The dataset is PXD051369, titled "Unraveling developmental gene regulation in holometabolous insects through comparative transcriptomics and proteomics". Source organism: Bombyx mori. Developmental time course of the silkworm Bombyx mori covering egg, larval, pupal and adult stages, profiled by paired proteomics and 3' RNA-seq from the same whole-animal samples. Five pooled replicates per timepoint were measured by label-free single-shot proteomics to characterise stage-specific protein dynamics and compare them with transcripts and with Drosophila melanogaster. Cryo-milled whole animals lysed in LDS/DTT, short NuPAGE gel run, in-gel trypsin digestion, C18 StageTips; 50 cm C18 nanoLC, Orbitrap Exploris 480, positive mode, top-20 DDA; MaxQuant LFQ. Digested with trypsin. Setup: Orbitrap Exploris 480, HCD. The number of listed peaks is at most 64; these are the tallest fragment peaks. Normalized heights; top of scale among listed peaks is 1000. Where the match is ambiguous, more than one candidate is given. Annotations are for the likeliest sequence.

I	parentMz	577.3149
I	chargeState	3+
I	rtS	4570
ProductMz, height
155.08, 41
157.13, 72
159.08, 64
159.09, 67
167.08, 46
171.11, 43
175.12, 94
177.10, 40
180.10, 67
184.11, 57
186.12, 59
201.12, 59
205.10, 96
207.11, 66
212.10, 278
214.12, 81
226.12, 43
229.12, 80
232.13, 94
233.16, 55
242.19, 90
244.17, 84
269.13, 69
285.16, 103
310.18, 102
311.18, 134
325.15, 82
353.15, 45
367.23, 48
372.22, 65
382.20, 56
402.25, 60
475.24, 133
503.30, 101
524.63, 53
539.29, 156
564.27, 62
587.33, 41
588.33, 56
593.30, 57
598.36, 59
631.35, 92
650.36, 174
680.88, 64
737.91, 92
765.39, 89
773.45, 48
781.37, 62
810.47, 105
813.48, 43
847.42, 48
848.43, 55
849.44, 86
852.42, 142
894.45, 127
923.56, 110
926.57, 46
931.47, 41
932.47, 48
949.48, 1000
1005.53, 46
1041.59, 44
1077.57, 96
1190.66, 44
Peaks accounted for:
175.12  y1 +R
402.25  y3 +IN
503.30  y4 +T
650.36  y5 +F
765.39  y6 +D
852.42  y7 +S
949.48  y8 +P
475.24  y8 2+
1077.57  y9 +K
539.29  y9 2+
1190.66  y10 +L
631.35  y11 2+ +A
680.88  y12 2+ +V
737.91  y13 2+ +N
524.63  y14 3+ +P
159.08  b2 +TG
931.47  y8-H2O
353.15  b4-NH3
155.08  int(GP)
171.11  int(VA)
184.11  int(PN-CO)
186.12  int(NV-CO)
212.10  int(PN)
214.12  int(NV)
242.19  int(LK)
269.13  int(GPN)
285.16  int(NVA)
932.47  y8-H2O isotope
Best hit: TGPNVALKPSDFTINR - 99%
Modifications: none
Calculated mass: 1728.9159 Da
Bond coverage: 13 of 15
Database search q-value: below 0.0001
From protein: Uncharacterized protein (A0A8R2AN70)
Measured neutral mass: 1728.923 Da
Order not fixed by the main ion series: T1-G2, I14-N15